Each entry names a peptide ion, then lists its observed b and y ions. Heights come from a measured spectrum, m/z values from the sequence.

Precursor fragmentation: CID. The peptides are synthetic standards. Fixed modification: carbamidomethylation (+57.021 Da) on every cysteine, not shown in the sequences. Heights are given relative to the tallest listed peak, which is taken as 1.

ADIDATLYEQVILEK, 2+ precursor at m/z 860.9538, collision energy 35
1574.79=0.09 [b14]
1445.75=0.09 [b13]
1421.75=0.07 [y12]
1332.67=0.30 [b12]
1306.73=0.08 [y11]
1235.69=0.32 [y10]
1219.58=0.19 [b11]
1134.64=0.36 [y9]
1120.52=0.06 [b10]
1021.56=1.00 [y8]
992.46=0.07 [b9]
767.92=0.05 [y13++]
729.45=0.16 [y6]
711.38=0.01 [y12++]
700.35=0.21 [b7]
653.87=0.02 [y11++]
601.39=0.10 [y5]
587.27=0.09 [b6]
502.32=0.20 [y4]
486.22=0.08 [b5]
415.18=0.04 [b4]
389.24=0.26 [y3]
300.16=0.01 [b3]
276.16=0.03 [y2]

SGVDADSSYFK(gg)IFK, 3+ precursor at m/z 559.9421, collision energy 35
1133.60=0.01 [y8]
1046.57=0.02 [y7]
1029.42=0.01 [b10]
959.53=0.03 [y6]
882.35=0.03 [b9]
796.47=0.27 [y5]
795.89=0.10 [y13++]
767.38=0.50 [y12++]
766.36=0.01 [b13++]
717.85=1.00 [y11++]
692.82=0.02 [b12++]
660.34=0.19 [y10++]
649.40=0.08 [y4]
636.28=0.02 [b11++]
632.25=0.02 [b7]
624.82=0.09 [y9++]
567.30=0.04 [y8++]
545.22=0.05 [b6]
523.79=0.03 [y7++]
480.27=0.07 [y6++]
430.19=0.02 [b5]
407.27=0.07 [y3]
398.74=0.04 [y5++]
359.16=0.05 [b4]
294.18=0.07 [y2]
244.13=0.10 [b3]

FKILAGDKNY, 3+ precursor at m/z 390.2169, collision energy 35
667.30=0.16 [y6]
596.27=1.00 [y5]
573.38=0.34 [b5]
539.25=0.22 [y4]
511.29=0.38 [y9++]
502.34=0.31 [b4]
494.28=0.72 [b9++]
447.24=0.12 [y8++]
437.26=0.03 [b8++]
424.22=0.16 [y3]
373.22=0.16 [b7++]
334.16=0.31 [y6++]
315.70=0.16 [b6++]
298.64=0.50 [y5++]
296.12=0.06 [y2]
287.19=0.53 [b5++]
276.17=0.34 [b2]
270.13=0.06 [y4++]
251.67=0.06 [b4++]
182.08=0.22 [y1]

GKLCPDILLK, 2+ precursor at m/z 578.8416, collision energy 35
1010.57=0.28 [b9]
971.56=0.94 [y8]
897.49=0.22 [b8]
858.48=0.87 [y7]
784.40=0.09 [b7]
698.44=1.00 [y6]
671.32=0.31 [b6]
601.39=0.03 [y5]
556.29=0.02 [b5]
550.33=0.08 [y9++]
505.79=0.01 [b9++]
486.36=0.47 [y4]
459.24=0.25 [b4]
449.25=0.02 [b8++]
429.74=0.07 [y7++]
373.28=0.10 [y3]
299.21=0.18 [b3]
260.20=0.09 [y2]
186.12=0.19 [b2]

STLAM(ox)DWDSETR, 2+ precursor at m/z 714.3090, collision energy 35
1253.50=0.07 [b11]
1239.53=0.11 [y10]
1152.45=0.11 [b10]
1126.45=0.71 [y9]
1055.41=0.87 [y8]
1023.41=0.06 [b9]
936.38=0.23 [b8]
908.37=0.86 [y7]
821.35=0.13 [b7]
793.35=0.39 [y6]
670.79=0.20 [y11++]
635.27=0.20 [b6]
620.27=1.00 [y10++]
607.27=0.51 [y5]
563.73=0.20 [y9++]
528.21=0.10 [y8++]
520.24=0.14 [b5]
492.24=0.41 [y4]
405.21=0.09 [y3]
373.21=0.14 [b4]
302.17=0.07 [b3]
276.17=0.20 [y2]